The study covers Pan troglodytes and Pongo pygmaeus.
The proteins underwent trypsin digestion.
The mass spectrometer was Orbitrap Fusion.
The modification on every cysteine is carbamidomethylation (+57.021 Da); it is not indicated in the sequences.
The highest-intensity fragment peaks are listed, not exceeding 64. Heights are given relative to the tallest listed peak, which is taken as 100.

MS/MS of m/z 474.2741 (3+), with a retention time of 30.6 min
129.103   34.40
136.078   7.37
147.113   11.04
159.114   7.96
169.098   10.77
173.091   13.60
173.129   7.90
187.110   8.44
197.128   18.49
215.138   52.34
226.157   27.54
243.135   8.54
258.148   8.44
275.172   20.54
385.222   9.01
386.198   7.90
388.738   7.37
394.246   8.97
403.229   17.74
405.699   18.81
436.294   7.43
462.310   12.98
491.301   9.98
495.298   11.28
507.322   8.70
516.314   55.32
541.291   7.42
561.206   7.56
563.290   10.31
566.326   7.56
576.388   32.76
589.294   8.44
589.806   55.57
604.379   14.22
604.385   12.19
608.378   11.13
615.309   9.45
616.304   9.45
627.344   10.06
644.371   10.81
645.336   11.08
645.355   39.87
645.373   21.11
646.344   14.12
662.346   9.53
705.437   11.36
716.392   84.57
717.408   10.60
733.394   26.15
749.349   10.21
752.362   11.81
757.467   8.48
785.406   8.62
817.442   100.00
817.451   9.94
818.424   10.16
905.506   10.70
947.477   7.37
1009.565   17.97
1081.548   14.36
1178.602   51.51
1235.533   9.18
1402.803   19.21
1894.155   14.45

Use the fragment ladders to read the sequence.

With a charge of 3+, the precursor at m/z 474.2741 amounts to 1419.800 Da as a neutral molecule.

y ions in order from the C-terminus, measured from water plus a proton (19.018):
y1 147.113: +128.095 = K
y2 275.172: +128.059 = Q
y3 403.229: +128.057 = Q
y4 516.314: +113.085 = L/I
y5 645.355: +129.041 = E
y6 716.392: +71.037 = A
y7 817.442: +101.050 = T
What remains between the final y ion and the whole peptide (MH+)? 603.37 = a stretch that the mass alone does not identify

Reading from the N-terminal end, the b series starts at a proton (1.007):
b2 226.157: +225.150 = tentatively K + P, order unknown
b4 394.246: +168.089 = tentatively A + P, order unknown
b5 491.301: +97.055 = P
b6 604.379: +113.078 = L/I
b7 705.437: +101.058 = T
b9 905.506: +200.069 = tentatively A + E, order unknown

So far the sequence reads [225.150][168.089]PLTAELQQK, with masses in place of the unread parts. Any L could be I.

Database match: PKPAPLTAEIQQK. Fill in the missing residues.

225.150 Da is PK, whose residues add up to 225.148.
168.089 Da is PA, whose residues add up to 168.090.
Total: 1419.809 Da calculated, 1419.800 Da from the precursor.

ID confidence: 99%
Fragment annotation: 129.103 (y1-H2O) | 147.113 (y1) | 169.098 (int PA) | 173.091 (int TA) | 197.128 (int LT-H2O) | 215.138 (int LT) | 226.157 (b2) | 243.135 (int EI) | 258.148 (y2-NH3) | 275.172 (y2) | 385.222 (y3-H2O) | 386.198 (y3-NH3) | 388.738 (b8++) | 394.246 (b4) | 403.229 (y3) | 491.301 (b5) | 516.314 (y4) | 541.291 (y10-NH3++) | 576.388 (a6) | 604.379 (b6) | 627.344 (y5-H2O) | 645.355 (y5) | 705.437 (b7) | 716.392 (y6) | 817.442 (y7) | 905.506 (b9) | 1009.565 (y9-H2O)